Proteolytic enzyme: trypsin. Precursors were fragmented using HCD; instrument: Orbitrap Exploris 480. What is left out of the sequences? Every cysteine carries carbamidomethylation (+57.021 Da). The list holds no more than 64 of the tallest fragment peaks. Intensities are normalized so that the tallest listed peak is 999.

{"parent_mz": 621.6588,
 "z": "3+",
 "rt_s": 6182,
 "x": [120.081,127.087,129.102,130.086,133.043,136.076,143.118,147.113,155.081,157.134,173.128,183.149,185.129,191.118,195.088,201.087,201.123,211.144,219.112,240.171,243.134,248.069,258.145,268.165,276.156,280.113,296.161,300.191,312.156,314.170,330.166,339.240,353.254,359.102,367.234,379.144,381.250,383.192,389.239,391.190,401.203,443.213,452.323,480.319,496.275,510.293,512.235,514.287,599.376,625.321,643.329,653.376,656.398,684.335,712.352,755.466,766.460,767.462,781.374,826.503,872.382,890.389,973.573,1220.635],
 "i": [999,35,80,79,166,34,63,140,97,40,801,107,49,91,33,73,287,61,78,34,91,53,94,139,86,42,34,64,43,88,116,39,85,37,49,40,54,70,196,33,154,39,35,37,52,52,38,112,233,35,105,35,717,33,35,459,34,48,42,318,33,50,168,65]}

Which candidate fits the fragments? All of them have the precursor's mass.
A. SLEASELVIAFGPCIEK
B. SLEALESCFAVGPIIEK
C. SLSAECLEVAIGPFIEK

B fits best. The number of matched b and y ions is 6 for A, 16 for B and 6 for C.

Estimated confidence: 99%
Explained peaks: y(1)+ = 147.113, y(2)+ = 276.156, y(3)+ = 389.239, y(5)+ = 599.376, y(5)++ = 300.191, y(6)+ = 656.398, y(7)+ = 755.466, y(8)+ = 826.503, y(9)+ = 973.573, y(11)+ = 1220.635, b(2)+ = 201.123, b(3)+ = 330.166, b(4)+ = 401.203, b(5)+ = 514.287, b(6)+ = 643.329, b(8)+ = 890.389, y(1)-H2O+ = 129.102, y(1)-NH3+ = 130.086, y(2)-H2O+ = 258.145, b(3)-H2O+ = 312.156, b(4)-H2O+ = 383.192, b(5)-H2O+ = 496.275, b(6)-H2O+ = 625.321, b(7)-H2O+ = 712.352, b(8)-H2O+ = 872.382, a(2)+ = 173.128, GP-CO internal = 127.087, GP internal = 155.081, AL-CO internal = 157.134, PI-CO internal = 183.149, AL internal = 185.129, FA-CO internal = 191.118, EA internal = 201.087, PI internal = 211.144, FA internal = 219.112, LE internal = 243.134, SC internal = 248.069, GPI internal = 268.165, LEA-H2O internal = 296.161, LEA internal = 314.170, VGPI internal = 367.234, CFA internal = 379.144, GPII internal = 381.250, EALE internal = 443.213, imm(F) = 120.081, imm(C(cam)) = 133.043